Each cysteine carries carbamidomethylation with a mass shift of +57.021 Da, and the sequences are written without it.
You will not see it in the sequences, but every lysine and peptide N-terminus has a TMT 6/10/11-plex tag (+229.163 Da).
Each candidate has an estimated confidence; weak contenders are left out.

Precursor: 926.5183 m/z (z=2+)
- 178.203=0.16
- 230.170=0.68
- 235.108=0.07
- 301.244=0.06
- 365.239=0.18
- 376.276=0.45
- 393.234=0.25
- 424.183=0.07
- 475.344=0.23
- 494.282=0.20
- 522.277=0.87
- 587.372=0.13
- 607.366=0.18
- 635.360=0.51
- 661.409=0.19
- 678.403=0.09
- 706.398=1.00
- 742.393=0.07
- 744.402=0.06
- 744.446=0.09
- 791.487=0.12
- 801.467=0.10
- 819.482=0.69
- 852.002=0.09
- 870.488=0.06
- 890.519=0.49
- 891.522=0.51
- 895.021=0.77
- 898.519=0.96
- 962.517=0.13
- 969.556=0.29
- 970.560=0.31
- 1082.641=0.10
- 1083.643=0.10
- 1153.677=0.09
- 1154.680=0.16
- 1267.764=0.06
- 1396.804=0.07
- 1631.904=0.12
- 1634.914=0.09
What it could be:
1) YEIALAPGM[Oxidation]GEVK, 0.99
Modified residues: oxidation on M9
Formula: C78[13C]8H140N16[15N]2O24S
Theoretical neutral mass: 1851.0218 Da
Precursor mass error: +0.2 ppm
From protein: Sterol 26-hydroxylase, mitochondrial (Cyp27a1, Q9DBG1)
Observed mass: 1851.022 Da
Order not shown by the fragments: P7-M9, G10-E11
Peak labels:
- 178.203=0.16 (?)
- 230.170=0.68 (tag ion)
- 235.108=0.07 (?)
- 301.244=0.06 (?)
- 365.239=0.18 (a1)
- 376.276=0.45 (y1)
- 393.234=0.25 (b1)
- 424.183=0.07 (?)
- 475.344=0.23 (y2)
- 494.282=0.20 (a2)
- 522.277=0.87 (b2)
- 587.372=0.13 (?)
- 607.366=0.18 (a3)
- 635.360=0.51 (b3)
- 661.409=0.19 (y4)
- 678.403=0.09 (a4)
- 706.398=1.00 (b4)
- 742.393=0.07 (?)
- 744.402=0.06 (?)
- 744.446=0.09 (y5-CH4SO)
- 791.487=0.12 (a5)
- 801.467=0.10 (b5-H2O)
- 819.482=0.69 (b5)
- 852.002=0.09 (?)
- 870.488=0.06 (?)
- 890.519=0.49 (b6)
- 891.522=0.51 (b6 13C)
- 895.021=0.77 (?)
- 898.519=0.96 (y7-CH4SO)
- 962.517=0.13 (y7)
- 969.556=0.29 (b7-H2O)
- 970.560=0.31 (b7-H2O 13C)
- 1082.641=0.10 (y9-CH4SO)
- 1083.643=0.10 (y9-CH4SO 13C)
- 1153.677=0.09 (y10-CH4SO)
- 1154.680=0.16 (?)
- 1267.764=0.06 (?)
- 1396.804=0.07 (?)
- 1631.904=0.12 (?)
- 1634.914=0.09 (?)

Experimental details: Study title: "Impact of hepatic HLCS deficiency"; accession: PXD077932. Origin (species): Mus musculus. The enzyme used for digestion was trypsin. The instrument in this experiment was Orbitrap Fusion Lumos; ions were fragmented by HCD.